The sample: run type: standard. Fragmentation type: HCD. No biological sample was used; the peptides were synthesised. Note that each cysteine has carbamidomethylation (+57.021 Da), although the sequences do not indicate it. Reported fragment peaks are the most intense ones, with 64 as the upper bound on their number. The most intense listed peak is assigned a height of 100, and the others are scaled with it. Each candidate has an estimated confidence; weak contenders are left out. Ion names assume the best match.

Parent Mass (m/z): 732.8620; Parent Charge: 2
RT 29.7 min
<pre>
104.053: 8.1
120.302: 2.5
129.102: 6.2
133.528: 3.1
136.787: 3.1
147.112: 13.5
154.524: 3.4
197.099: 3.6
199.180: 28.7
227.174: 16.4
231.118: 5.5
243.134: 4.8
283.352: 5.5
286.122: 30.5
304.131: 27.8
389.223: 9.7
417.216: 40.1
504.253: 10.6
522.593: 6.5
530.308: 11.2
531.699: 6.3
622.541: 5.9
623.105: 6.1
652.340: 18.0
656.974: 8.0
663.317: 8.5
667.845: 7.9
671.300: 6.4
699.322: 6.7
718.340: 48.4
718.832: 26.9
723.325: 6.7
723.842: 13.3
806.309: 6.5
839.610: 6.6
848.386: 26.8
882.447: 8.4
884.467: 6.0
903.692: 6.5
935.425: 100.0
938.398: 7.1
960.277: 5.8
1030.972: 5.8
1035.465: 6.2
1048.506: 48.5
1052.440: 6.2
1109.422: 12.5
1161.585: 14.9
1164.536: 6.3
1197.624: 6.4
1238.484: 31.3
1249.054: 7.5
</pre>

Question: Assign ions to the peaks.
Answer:
- y(1) +K, 147.11
- y(5), 663.32
- y(7) +GQ, 848.39
- y(8) +S, 935.43
- y(9) +I, 1048.51
- y(10) +L, 1161.59
- b(3) +ATM, 304.13
- b(4) +L, 417.22
- b(5) +I, 530.31
- y(1)-H2O, 129.10
- b(3)-H2O, 286.12
- a(4), 389.22
- LI-CO internal, 199.18
- LI internal, 227.17
- immonium M, 104.05

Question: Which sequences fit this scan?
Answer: ATMLISGQCQEVK - 99%

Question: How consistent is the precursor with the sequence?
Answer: -1.2 ppm, based on a calculated m/z of 732.8629.

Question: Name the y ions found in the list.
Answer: y1, y5, y7, y8, y9 and y10.

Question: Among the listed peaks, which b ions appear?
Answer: b3, b4 and b5.